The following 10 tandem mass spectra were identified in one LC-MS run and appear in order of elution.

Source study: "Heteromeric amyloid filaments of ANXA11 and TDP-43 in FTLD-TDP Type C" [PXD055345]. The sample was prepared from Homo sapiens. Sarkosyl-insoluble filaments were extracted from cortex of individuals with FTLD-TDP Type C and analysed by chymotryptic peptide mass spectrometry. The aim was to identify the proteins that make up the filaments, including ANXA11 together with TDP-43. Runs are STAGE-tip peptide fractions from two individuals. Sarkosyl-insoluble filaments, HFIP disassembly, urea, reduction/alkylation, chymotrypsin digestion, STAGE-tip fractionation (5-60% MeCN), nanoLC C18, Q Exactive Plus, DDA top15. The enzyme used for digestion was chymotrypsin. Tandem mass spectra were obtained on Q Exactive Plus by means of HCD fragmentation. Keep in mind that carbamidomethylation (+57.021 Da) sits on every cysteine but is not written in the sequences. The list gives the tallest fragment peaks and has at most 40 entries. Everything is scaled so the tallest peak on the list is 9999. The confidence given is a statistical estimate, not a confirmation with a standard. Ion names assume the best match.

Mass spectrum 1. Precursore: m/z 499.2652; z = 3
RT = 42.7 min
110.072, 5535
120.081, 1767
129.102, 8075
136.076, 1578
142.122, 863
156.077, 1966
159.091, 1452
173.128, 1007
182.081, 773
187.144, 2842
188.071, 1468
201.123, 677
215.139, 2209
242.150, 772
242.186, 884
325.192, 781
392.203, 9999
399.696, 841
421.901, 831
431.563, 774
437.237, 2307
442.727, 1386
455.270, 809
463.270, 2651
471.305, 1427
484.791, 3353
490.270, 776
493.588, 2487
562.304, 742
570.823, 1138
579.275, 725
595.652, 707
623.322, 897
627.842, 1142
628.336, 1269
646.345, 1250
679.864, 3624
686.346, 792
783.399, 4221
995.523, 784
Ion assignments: 623.322 (y9(2+)) | 679.864 (y10(2+) +L) | 325.192 (b5(2+)) | 646.345 (b10(2+)) | 493.588 (p-NH3(3+)) | 110.072 (imm. H) | 159.091 (imm. W)
Assignment: HLRLEQERTQW, probability 90%
Elemental formula: C65H102N22O19 | Calculated monoisotopic mass: 1494.7692 Da | Precursor mass error: +3.1 ppm | Backbone bonds with an ion: 4 of 10

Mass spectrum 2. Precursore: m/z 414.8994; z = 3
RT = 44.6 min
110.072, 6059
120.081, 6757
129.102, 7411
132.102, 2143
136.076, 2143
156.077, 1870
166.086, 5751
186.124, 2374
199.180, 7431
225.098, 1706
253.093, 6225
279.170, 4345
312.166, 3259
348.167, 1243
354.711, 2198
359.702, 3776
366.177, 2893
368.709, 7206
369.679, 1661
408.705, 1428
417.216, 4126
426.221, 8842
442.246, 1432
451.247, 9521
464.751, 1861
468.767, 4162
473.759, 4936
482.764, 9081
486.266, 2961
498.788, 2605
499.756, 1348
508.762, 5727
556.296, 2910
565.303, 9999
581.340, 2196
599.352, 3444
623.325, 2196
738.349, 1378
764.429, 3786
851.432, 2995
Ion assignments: 166.086 (y1 +F) | 279.170 (y2 +I) | 764.429 (y7) | 451.247 (y8(2+) +H) | 508.762 (y9(2+) +D) | 565.303 (y10(2+) +L) | 482.764 (b9(2+)) | 442.246 (y8-H2O(2+)) | 499.756 (y9-H2O(2+)) | 556.296 (y10-H2O(2+)) | 473.759 (b9-H2O(2+)) | 199.180 (a2) | 186.124 (GK internal) | 225.098 (DH-CO internal) | 253.093 (DH internal) | 366.177 (LDH internal) | 110.072 (imm. H) | 120.081 (imm. F)
Assignment: ILDHGKDGKIF, probability 99%
Elemental formula: C57H91N15O16 | Calculated monoisotopic mass: 1241.6768 Da | Precursor mass error: -0.4 ppm | Backbone bonds with an ion: 6 of 10

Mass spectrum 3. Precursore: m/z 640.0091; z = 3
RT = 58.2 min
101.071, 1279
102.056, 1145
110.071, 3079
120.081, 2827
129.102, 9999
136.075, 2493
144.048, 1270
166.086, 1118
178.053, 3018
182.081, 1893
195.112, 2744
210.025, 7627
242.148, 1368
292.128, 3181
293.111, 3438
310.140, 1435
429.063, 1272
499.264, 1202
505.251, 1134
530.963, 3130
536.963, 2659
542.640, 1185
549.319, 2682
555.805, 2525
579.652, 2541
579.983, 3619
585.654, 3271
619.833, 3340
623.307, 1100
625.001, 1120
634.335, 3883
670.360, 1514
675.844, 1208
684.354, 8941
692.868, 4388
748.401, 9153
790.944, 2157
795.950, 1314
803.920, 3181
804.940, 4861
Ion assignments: 182.081 (y1 +Y) | 310.140 (y2 +Q) | 499.264 (b4) | 555.805 (b10(2+)) | 619.833 (b11(2+) +Q) | 684.354 (b12(2+) +E) | 748.401 (b13(2+) +K) | 804.940 (b14(2+) +L) | 292.128 (y2-H2O) | 293.111 (y2-NH3) | 675.844 (b12-NH3(2+)) | 634.335 (p-NH3(3+)) | 101.071 (imm. Q) | 102.056 (imm. E) | 136.075 (imm. Y)
Assignment: NRVEAERAALQEKLQY, probability 90%
Elemental formula: C82H136N26O27 | Calculated monoisotopic mass: 1917.0068 Da | Precursor mass error: -0.7 ppm | Backbone bonds with an ion: 7 of 15

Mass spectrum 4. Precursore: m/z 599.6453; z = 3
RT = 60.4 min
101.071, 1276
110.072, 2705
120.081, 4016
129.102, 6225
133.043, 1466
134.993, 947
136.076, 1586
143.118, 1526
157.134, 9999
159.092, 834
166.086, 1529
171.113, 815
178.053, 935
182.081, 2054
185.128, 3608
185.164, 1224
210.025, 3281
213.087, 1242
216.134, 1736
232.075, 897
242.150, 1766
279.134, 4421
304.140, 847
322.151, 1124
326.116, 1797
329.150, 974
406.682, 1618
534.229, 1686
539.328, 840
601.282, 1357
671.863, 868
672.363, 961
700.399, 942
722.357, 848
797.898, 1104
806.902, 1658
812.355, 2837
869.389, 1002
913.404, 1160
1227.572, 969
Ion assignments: 182.081 (y1 +Y) | 279.134 (y2 +P) | 812.355 (y7) | 406.682 (y7(2+)) | 913.404 (y8 +T) | 1227.572 (y11 +SVQ) | 806.902 (y15(2+)) | 185.128 (b2 +AL) | 242.150 (b3 +G) | 797.898 (y15-H2O(2+)) | 157.134 (a2) | 143.118 (LG-CO internal) | 171.113 (LG internal) | 213.087 (PD internal) | 216.134 (SK internal) | 304.140 (PSH-H2O internal) | 322.151 (PSH internal) | 534.229 (PDPSH internal) | 101.071 (imm. Q) | 110.072 (imm. H) | 136.076 (imm. Y)
Assignment: ALGISKSVQTPDPSHPY, probability 90%
Elemental formula: C80H125N21O26 | Calculated monoisotopic mass: 1795.9105 Da | Precursor mass error: +2.0 ppm | Backbone bonds with an ion: 7 of 16

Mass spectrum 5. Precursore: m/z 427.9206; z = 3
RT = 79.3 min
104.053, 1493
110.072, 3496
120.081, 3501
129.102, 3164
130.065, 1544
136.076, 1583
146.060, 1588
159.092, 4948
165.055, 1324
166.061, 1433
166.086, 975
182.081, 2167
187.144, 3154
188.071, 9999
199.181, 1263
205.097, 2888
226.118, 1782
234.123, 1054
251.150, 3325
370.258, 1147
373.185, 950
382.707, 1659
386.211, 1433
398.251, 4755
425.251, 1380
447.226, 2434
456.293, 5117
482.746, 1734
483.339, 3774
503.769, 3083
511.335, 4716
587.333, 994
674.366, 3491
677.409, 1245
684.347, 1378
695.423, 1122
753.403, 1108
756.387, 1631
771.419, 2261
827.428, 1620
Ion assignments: 456.293 (y4) | 587.333 (y5 +M) | 674.366 (y6 +S) | 771.419 (y7 +P) | 386.211 (y7(2+)) | 398.251 (b4) | 511.335 (b5 +L) | 695.423 (b7 +PS) | 753.403 (y7-H2O) | 677.409 (b7-H2O) | 370.258 (a4) | 483.339 (a5) | 104.053 (imm. M)
Assignment: RLGALPSMPRAL, probability 90%
Elemental formula: C56H100N18O14S | Calculated monoisotopic mass: 1280.7387 Da | Precursor mass error: +1.0 ppm | Backbone bonds with an ion: 5 of 11

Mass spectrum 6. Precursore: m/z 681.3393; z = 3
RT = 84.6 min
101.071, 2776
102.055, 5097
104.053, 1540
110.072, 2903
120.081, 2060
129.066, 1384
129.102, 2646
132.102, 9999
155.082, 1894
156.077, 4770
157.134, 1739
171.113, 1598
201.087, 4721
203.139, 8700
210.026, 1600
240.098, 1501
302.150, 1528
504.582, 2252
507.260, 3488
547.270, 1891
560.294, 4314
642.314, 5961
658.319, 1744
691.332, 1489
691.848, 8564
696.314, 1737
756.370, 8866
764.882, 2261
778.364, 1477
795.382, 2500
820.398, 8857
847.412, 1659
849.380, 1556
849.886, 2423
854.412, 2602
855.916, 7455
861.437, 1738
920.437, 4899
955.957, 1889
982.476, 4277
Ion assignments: 132.102 (y1 +L) | 203.139 (y2 +A) | 982.476 (b9) | 642.314 (b12(2+) +PGF) | 691.848 (b13(2+) +V) | 756.370 (b14(2+) +E) | 820.398 (b15(2+) +Q) | 855.916 (b16(2+) +A) | 920.437 (b17(2+) +E) | 955.957 (b18(2+) +A) | 171.113 (a2) | 155.082 (PG internal) | 201.087 (AE internal) | 302.150 (PGF internal) | 658.319 (PGFVEQ internal) | 101.071 (imm. Q) | 102.055 (imm. E) | 110.072 (imm. H) | 120.081 (imm. F)
Assignment: TPGCSKTHLPGFVEQAEAL, probability 90%
Elemental formula: C89H140N24O29S | Calculated monoisotopic mass: 2040.9939 Da | Precursor mass error: +1.1 ppm | Backbone bonds with an ion: 8 of 18

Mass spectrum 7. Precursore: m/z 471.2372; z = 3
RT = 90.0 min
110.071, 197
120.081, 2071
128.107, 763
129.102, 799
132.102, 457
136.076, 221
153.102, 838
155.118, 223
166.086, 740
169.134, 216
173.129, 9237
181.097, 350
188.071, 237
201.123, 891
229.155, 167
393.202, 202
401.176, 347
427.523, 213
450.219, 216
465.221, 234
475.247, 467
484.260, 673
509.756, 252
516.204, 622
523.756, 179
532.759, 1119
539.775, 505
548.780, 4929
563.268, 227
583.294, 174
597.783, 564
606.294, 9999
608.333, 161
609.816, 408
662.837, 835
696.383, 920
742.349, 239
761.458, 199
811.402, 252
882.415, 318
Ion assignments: 166.086 (y1 +F) | 583.294 (y4 +RNF) | 696.383 (y5 +L) | 811.402 (y6 +D) | 484.260 (y7(2+) +R) | 548.780 (y8(2+) +E) | 606.294 (y9(2+) +D) | 662.837 (y10(2+) +I) | 201.123 (b2 +SI) | 539.775 (y8-H2O(2+)) | 597.783 (y9-NH3(2+)) | 173.129 (a2) | 401.176 (DER internal) | 516.204 (DERD internal) | 120.081 (imm. F)
Assignment: SIDERDLRNFF, probability 99%
Elemental formula: C62H94N18O20 | Calculated monoisotopic mass: 1410.6892 Da | Precursor mass error: +0.4 ppm | Backbone bonds with an ion: 8 of 10

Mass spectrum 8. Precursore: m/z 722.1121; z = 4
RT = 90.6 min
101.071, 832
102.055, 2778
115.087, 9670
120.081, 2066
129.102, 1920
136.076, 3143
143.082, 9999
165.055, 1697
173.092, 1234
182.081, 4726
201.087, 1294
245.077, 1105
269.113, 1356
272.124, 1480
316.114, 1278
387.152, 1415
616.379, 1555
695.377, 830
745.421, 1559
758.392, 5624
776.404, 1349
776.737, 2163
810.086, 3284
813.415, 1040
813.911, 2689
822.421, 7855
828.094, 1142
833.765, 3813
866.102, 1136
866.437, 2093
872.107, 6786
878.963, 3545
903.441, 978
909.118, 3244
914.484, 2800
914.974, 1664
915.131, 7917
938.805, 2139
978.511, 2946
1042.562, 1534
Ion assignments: 616.379 (y5) | 745.421 (y6 +E) | 758.392 (y13(2+)) | 822.421 (y14(2+) +Q) | 878.963 (y15(2+) +L) | 914.484 (y16(2+) +A) | 978.511 (y17(2+) +Q) | 1042.562 (y18(2+) +K) | 695.377 (y18(3+)) | 776.404 (y20(3+) +NE) | 810.086 (y21(3+) +T) | 833.765 (y22(3+) +A) | 872.107 (y23(3+) +D) | 938.805 (y25(3+) +AE) | 143.082 (b2 +AA) | 272.124 (b3 +E) | 387.152 (b4 +D) | 813.415 (y14-H2O(2+)) | 813.911 (y14-NH3(2+)) | 115.087 (a2) | 173.092 (AT internal) | 201.087 (AE internal) | 245.077 (ED internal) | 316.114 (AED internal) | 101.071 (imm. Q) | 102.055 (imm. E) | 776.737 (y20(3+)+i)
Assignment: AAEDATNEKQALQGEREGLEETLRNL, probability 99%
Elemental formula: C118H197N37O47 | Calculated monoisotopic mass: 2884.4163 Da | Precursor mass error: +1.1 ppm | Backbone bonds with an ion: 14 of 25

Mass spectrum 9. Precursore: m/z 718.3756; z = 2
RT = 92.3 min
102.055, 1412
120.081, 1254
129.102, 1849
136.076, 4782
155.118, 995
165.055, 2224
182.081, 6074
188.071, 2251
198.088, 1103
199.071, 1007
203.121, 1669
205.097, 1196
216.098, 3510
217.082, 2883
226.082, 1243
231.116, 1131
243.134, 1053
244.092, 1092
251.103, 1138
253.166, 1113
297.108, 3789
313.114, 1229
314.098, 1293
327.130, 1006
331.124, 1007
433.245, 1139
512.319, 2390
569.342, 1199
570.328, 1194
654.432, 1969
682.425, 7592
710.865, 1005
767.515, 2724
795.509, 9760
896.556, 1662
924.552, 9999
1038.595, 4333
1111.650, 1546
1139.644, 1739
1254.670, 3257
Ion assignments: 182.081 (y1 +Y) | 297.108 (y2 +D) | 512.319 (b4) | 569.342 (b5 +G) | 682.425 (b6 +L) | 795.509 (b7 +L) | 924.552 (b8 +E) | 1038.595 (b9 +N) | 1139.644 (b10 +T) | 570.328 (b10(2+)) | 1254.670 (b11 +D) | 253.166 (b2-NH3) | 654.432 (a6) | 767.515 (a7) | 896.556 (a8) | 1111.650 (a10) | 198.088 (NT-H2O internal) | 199.071 (TD-H2O internal) | 216.098 (NT internal) | 217.082 (TD internal) | 226.082 (EN-H2O internal) | 243.134 (LE internal) | 244.092 (EN internal) | 313.114 (NTD-H2O internal) | 331.124 (NTD internal) | 102.055 (imm. E) | 136.076 (imm. Y)
Assignment: IRLEGLLENTDY, probability 99%
Elemental formula: C63H102N16O22 | Calculated monoisotopic mass: 1434.7355 Da | Precursor mass error: +0.8 ppm | Backbone bonds with an ion: 8 of 11

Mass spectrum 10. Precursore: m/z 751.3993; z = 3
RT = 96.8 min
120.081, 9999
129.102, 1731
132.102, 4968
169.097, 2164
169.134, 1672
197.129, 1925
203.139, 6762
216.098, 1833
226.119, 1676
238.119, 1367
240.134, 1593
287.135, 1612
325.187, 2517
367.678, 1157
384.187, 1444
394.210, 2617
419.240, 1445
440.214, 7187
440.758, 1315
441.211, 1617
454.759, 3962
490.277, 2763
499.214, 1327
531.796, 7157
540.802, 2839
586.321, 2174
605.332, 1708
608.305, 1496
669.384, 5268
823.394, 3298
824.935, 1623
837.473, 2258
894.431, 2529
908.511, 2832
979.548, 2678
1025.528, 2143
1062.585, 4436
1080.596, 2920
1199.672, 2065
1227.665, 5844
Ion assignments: 132.102 (y1 +L) | 203.139 (y2 +A) | 586.321 (y7) | 1025.528 (y11) | 669.384 (b6) | 837.473 (b8 +PA) | 419.240 (b8(2+)) | 908.511 (b9 +A) | 454.759 (b9(2+)) | 979.548 (b10 +A) | 490.277 (b10(2+)) | 1080.596 (b11 +T) | 540.802 (b11(2+)) | 1227.665 (b12 +F) | 1062.585 (b11-H2O) | 531.796 (b11-H2O(2+)) | 605.332 (b12-H2O(2+)) | 824.935 (b16-H2O(2+)) | 129.102 (a2) | 1199.672 (a12) | 169.097 (PA internal) | 169.134 (PV-CO internal) | 197.129 (PV internal) | 216.098 (ASG internal) | 240.134 (PAA internal) | 287.135 (ASGA internal) | 325.187 (PVQ internal) | 384.187 (PASGA internal) | 440.214 (PVQD internal) | 608.305 (PVQDPA internal) | 120.081 (imm. F)
Assignment: VGGRWLPAAATFPVQDPASGAAL, probability 90%
Elemental formula: C103H158N28O29 | Calculated monoisotopic mass: 2251.1750 Da | Precursor mass error: +0.5 ppm | Backbone bonds with an ion: 9 of 22